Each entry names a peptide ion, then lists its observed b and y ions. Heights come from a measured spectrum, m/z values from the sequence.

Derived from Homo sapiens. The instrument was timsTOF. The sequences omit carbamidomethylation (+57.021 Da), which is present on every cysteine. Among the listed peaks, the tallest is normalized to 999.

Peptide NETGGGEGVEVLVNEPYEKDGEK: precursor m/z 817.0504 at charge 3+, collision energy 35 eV
244.093; 515 b2
345.140; 999 b3
448.204; 461 y4
576.299; 239 y5
604.775; 467 y10(2+)
645.247; 353 b7
705.341; 497 y6
801.337; 401 b9
824.907; 335 y14(2+)
874.441; 586 y15(2+)
902.952; 832 y16(2+)
965.457; 227 y8
967.473; 610 y17(2+)
995.984; 419 y18(2+)
1024.495; 401 y19(2+)
1053.005; 311 y20(2+)
1094.500; 293 y9
1103.529; 557 y21(2+)
1208.543; 407 y10
1241.601; 54 b13
1420.695; 161 y12

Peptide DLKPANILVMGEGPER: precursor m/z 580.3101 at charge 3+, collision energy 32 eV
357.213; 429 b3
376.719; 588 b7(2+)
401.214; 529 y3
458.236; 999 y4
525.303; 359 b5
576.826; 129 b11(2+)
587.278; 594 y5
639.346; 523 b6
644.300; 511 y6
752.430; 546 b7
775.340; 288 y7
812.448; 517 y15(2+)
865.514; 247 b8
874.409; 458 y8
964.583; 212 b9
987.493; 388 y9

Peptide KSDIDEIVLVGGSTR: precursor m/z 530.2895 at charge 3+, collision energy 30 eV
331.161; 154 b3
345.201; 187 y7(2+)
420.220; 47 y4
444.245; 93 b4
450.737; 109 b8(2+)
477.242; 999 y5
507.279; 74 b9(2+)
559.272; 156 b5
573.312; 74 y11(2+)
576.310; 567 y6
688.315; 368 b6
689.394; 514 y7
788.462; 59 y8
801.399; 543 b7
900.467; 255 b8
901.547; 75 y9
1013.551; 55 b9

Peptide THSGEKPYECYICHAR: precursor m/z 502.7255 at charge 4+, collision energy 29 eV
239.114; 192 b2
246.156; 96 y2
320.656; 229 b6(2+)
383.167; 89 b4
383.215; 186 y3
450.714; 247 b8(2+)
490.215; 195 y7(2+)
512.210; 188 b5
543.246; 999 y4
554.737; 213 y8(2+)
636.268; 195 y9(2+)
640.305; 183 b6
656.330; 364 y5
676.782; 188 b11(2+)
684.795; 137 y10(2+)
813.364; 206 y12(2+)
819.393; 158 y6
900.421; 23 b8
979.424; 199 y7
1108.466; 71 y8
1271.530; 149 y9

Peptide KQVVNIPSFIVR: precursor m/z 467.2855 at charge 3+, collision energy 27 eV
257.161; 72 b2
274.187; 70 y2
341.716; 83 b6(2+)
356.229; 80 b3
359.716; 100 y6(2+)
387.271; 82 y3
455.298; 232 b4
507.293; 30 b9(2+)
534.340; 267 y4
569.341; 490 b5
572.348; 70 y10(2+)
621.372; 627 y5
682.425; 160 b6
718.425; 999 y6
831.509; 58 y7
866.509; 82 b8
945.552; 24 y8
1013.578; 48 b9

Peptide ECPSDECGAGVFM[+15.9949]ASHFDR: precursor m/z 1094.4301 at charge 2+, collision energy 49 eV
290.081; 999 b2
574.273; 819 y4
732.342; 648 y6
879.378; 99 y7
1006.324; 126 b9
1026.446; 117 y8
1063.346; 639 b10